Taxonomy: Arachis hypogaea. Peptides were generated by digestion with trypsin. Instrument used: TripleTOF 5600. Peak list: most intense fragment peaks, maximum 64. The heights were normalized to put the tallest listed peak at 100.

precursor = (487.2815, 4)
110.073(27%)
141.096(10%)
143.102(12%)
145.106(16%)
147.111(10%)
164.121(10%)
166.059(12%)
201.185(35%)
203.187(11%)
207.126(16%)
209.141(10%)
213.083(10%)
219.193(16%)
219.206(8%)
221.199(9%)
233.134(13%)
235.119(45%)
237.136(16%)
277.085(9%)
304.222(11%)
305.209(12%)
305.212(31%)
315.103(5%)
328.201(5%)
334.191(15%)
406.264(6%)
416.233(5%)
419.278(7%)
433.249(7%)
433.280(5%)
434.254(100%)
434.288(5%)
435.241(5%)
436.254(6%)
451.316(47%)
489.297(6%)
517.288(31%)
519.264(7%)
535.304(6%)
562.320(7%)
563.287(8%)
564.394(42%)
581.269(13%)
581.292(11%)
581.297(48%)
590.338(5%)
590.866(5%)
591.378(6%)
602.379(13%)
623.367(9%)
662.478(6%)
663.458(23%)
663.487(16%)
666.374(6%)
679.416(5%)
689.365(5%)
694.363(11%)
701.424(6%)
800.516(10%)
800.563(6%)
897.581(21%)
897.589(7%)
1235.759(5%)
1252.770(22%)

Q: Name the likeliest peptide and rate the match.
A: [iTRAQ8plex]-EM[Oxidation]IAGLNPHVIK[iTRAQ8plex] - 99%

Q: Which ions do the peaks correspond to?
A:
451.316 → y1
564.394 → y2
663.458 → y3
800.516 → y4
897.581 → y5
591.378 → y8^2
1252.770 → y9
434.254 → b1
581.292 → b2
694.363 → b3
434.288 → y1-17
1235.759 → y9-17
517.288 → b2-64
563.287 → b2-18
406.264 → a1
666.374 → a3
110.073 → H immonium
305.212 → cleaved tag